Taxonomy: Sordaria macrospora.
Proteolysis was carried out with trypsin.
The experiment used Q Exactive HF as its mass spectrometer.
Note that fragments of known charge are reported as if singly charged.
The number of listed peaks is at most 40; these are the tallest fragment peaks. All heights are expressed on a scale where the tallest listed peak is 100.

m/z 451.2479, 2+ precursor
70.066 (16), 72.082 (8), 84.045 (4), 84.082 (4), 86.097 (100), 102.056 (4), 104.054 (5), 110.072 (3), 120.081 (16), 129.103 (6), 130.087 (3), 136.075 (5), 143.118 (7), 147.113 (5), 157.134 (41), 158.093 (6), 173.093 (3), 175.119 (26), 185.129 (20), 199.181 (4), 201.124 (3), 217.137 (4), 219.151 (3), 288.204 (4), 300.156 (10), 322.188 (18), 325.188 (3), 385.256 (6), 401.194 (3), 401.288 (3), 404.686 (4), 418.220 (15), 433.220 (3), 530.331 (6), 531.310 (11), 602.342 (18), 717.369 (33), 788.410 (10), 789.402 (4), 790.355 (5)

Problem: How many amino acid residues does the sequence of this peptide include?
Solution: 8 residues in total.

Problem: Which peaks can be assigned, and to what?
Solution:
175.119,y1
418.220,y3
531.310,y4
602.342,y5
717.369,y6
788.410,y7
185.129,b2
300.156,b3
158.093,y1-NH3
401.194,y3-NH3
157.134,a2
86.097,L/I immonium

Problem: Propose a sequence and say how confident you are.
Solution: LADALGWR - almost certain